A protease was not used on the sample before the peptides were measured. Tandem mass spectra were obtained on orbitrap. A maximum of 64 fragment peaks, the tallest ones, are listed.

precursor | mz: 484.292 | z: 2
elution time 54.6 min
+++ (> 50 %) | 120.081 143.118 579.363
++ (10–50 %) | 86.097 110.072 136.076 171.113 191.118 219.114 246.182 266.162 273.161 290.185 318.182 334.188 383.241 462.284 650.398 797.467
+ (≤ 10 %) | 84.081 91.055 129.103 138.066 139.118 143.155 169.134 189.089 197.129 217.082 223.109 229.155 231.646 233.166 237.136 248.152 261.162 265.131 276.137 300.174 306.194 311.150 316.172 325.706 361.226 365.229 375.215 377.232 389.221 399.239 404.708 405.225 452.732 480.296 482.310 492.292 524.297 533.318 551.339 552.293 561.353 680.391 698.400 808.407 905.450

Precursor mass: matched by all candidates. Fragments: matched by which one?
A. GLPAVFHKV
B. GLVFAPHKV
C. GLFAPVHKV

Candidate C, GLFAPVHKV.

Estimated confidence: 0.99
Fragment annotation:
imm. F 120.081
a2 143.118
y5 579.363
y3 383.241
y5²⁺ 290.185
b3 318.182
y6 650.398
internal HK 266.162
imm. L/I 86.097
b2 171.113
internal PVHK 462.284
internal FA-CO 191.118
internal PVH 334.188
internal FA 219.114
imm. H 110.072
y2 246.182
y7 797.467
y7²⁺ 399.239
internal APVH 405.225
y4 482.310
y6²⁺ 325.706
y3-H2O 365.229
imm. K-NH3 84.081
a4 361.226
internal PV 197.129
internal PV-CO 169.134
b4 389.221
internal LF-CO 233.166
internal VH 237.136
y2-NH3 229.155
b3-H2O 300.174
internal LF 261.162